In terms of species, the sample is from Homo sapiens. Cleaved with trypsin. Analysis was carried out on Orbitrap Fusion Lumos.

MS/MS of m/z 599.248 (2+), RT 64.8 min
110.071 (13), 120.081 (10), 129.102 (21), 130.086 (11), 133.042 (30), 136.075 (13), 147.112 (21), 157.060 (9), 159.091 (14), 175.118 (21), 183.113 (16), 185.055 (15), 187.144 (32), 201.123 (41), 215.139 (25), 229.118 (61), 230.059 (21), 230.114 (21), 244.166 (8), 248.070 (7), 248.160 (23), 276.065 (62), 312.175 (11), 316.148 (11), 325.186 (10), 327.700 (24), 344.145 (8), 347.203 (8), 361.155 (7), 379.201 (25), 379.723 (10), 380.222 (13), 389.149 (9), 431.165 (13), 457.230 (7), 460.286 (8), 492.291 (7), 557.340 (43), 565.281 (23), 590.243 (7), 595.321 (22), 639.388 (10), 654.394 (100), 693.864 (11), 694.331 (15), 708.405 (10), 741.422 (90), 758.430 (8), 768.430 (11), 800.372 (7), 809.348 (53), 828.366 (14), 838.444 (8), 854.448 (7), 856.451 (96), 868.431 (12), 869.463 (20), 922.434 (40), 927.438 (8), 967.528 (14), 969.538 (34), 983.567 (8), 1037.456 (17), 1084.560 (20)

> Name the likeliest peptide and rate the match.
C(cam)DIDEWMTK
Probability correct: 99%
Other possibilities: none

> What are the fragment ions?
147.112 y1+; 248.160 y2+; 379.201 y3+; 565.281 y4+; 809.348 y6+; 922.434 y7+; 1037.456 y8+; 276.065 b2+; 389.149 b3+; 129.102 y1-H2O+; 130.086 y1-NH3+; 133.042 a1+; 248.070 a2+; 361.155 a3+; 590.243 precursor-H2O++; 344.145 int DID; 159.091 immonium W

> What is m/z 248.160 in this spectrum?
The peak at m/z 248.160 comes from y2+, that is, the last 2 residues (TK), charge 1+.